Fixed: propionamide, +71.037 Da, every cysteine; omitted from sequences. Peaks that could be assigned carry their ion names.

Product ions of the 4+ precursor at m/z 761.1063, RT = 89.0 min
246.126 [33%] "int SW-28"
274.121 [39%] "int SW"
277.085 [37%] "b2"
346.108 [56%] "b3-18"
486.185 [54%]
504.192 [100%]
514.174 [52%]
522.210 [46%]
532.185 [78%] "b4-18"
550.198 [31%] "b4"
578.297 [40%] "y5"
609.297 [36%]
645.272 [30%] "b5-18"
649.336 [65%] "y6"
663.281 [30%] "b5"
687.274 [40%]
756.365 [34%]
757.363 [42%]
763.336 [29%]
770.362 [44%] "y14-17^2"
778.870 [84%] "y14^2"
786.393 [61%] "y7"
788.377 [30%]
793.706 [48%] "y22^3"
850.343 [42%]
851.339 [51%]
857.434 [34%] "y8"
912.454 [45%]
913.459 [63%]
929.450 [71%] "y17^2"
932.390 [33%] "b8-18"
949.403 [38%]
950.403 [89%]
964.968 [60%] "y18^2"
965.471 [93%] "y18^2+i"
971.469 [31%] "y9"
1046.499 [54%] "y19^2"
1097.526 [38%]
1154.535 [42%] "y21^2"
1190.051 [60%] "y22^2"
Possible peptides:
1. EM(ox)SWIADTYASTIGHYDINAHACVTGK (confident, 98%)
Mods: oxidation on M2
Calculated mass: 3040.3695 Da
Intensity explained: 58%
Backbone bonds with an ion: 13 of 26
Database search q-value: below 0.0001
Measured neutral mass: 3040.396 Da
Order taken from the database: E1-M2, S3-W4, D7-T8, S11-I13, G14-I18, C23-K27

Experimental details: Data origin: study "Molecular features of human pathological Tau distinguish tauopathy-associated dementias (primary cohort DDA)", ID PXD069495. The specimen is from Homo sapiens. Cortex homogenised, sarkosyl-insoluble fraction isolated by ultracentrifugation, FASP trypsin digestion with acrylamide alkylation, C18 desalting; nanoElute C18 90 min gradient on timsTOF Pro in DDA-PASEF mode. Conditions of this sample: material: cerebral cortex; clinical group: chronic traumatic encephalopathy; extract: sarkosyl-insoluble fraction. The digestion used trypsin. Instrument used: timsTOF Pro.